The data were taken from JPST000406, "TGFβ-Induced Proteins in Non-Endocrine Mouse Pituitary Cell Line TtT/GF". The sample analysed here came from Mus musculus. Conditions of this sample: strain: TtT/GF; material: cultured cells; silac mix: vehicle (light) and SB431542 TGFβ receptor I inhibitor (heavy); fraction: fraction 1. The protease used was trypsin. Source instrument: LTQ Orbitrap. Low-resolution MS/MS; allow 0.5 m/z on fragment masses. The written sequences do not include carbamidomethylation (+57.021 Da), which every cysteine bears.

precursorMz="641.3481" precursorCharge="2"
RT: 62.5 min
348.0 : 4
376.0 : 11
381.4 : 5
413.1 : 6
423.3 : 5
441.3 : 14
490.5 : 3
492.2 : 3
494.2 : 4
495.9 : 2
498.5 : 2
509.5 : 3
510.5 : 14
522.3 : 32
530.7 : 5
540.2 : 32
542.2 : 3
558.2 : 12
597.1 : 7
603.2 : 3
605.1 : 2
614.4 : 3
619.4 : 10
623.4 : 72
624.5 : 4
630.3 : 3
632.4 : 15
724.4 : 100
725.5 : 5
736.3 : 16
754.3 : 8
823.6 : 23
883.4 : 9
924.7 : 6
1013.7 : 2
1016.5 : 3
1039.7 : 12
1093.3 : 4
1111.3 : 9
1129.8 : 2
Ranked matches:
1) ELDTVTLEDIK[+6.0201] | 99%
PTMs: a heavy SILAC label on K11 | Formula: C49[13C]6H94N12O22 | Monoisotopic mass: 1280.6807 Da | Explained intensity: 69% | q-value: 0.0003 | Species: Mus musculus | Observed mass: 1280.682 Da | Order taken from the database: E1-L2
Peak labels:
348.0 : 4 (n/a)
376.0 : 11 (n/a)
381.4 : 5 (y3)
413.1 : 6 (n/a)
423.3 : 5 (n/a)
441.3 : 14 (b4-H2O)
490.5 : 3 (n/a)
492.2 : 3 (n/a)
494.2 : 4 (n/a)
495.9 : 2 (n/a)
498.5 : 2 (n/a)
509.5 : 3 (n/a)
510.5 : 14 (y4)
522.3 : 32 (n/a)
530.7 : 5 (n/a)
540.2 : 32 (b5-H2O)
542.2 : 3 (n/a)
558.2 : 12 (b5)
597.1 : 7 (n/a)
603.2 : 3 (n/a)
605.1 : 2 (n/a)
614.4 : 3 (n/a)
619.4 : 10 (n/a)
623.4 : 72 (y5)
624.5 : 4 (y5 isotope)
630.3 : 3 (n/a)
632.4 : 15 (precursor-H2O^2)
724.4 : 100 (y6)
725.5 : 5 (y6 isotope)
736.3 : 16 (n/a)
754.3 : 8 (n/a)
823.6 : 23 (y7)
883.4 : 9 (b8-H2O)
924.7 : 6 (y8)
1013.7 : 2 (n/a)
1016.5 : 3 (b9)
1039.7 : 12 (y9)
1093.3 : 4 (n/a)
1111.3 : 9 (n/a)
1129.8 : 2 (b10)